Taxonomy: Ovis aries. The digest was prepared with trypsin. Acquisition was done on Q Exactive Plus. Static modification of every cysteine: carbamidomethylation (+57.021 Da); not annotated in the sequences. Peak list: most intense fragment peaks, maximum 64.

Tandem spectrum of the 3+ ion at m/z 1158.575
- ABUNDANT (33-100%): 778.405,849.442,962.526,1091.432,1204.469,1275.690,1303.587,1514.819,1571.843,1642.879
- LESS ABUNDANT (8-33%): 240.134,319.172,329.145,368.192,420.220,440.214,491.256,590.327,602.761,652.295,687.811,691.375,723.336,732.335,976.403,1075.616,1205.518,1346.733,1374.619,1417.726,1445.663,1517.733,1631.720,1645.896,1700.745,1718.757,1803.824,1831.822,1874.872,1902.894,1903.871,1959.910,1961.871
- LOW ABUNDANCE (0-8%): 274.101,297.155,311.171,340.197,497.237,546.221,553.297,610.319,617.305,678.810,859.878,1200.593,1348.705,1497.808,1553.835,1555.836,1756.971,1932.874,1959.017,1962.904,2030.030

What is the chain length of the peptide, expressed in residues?
Peptide length = 35 residues.

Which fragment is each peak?
y(3) +GSR 319.172 | y(4) +T 420.220 | y(5) +A 491.256 | y(6) +V 590.327 | y(7) +T 691.375 | y(8) +S 778.405 | y(9) +A 849.442 | y(10) +L 962.526 | y(11) +L 1075.616 | y(13) +AE 1275.690 | y(14) +A 1346.733 | y(16) +PA 1514.819 | y(17) +G 1571.843 | y(18) +A 1642.879 | b(5) 617.305 | b(6) +D 732.335 | b(8) +ED 976.403 | b(9) +D 1091.432 | b(9)^2 546.221 | b(10)^2 +I 602.761 | b(11) +V 1303.587 | b(11)^2 652.295 | b(12) +A 1374.619 | b(12)^2 687.811 | b(13) +A 1445.663 | b(13)^2 723.336 | b(15) +AD 1631.720 | b(16) +S 1718.757 | b(16)^2 859.878 | b(17) +L 1831.822 | b(18) +A 1902.894 | b(19) +G 1959.910 | y(17)-H2O 1553.835 | b(3)-NH3 340.197 | b(12)-H2O^2 678.810 | b(16)-H2O 1700.745 | a(18) 1874.872 | int PAA 240.134 | int ADS 274.101 | int AGPA 297.155 | int PAAA 311.171 | int AAAD 329.145 | int PAAAE 440.214 | int PAAAEL 553.297

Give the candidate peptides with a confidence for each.
RVTMEDEDDIVAAADSLAGPAAAELLASTVATGSR - 99%

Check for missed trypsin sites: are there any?
Yes; the enzyme missed 1, after R1.

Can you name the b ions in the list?
b5, b6, b8, b9, b10, b11, b12, b13, b15, b16, b17, b18 and b19.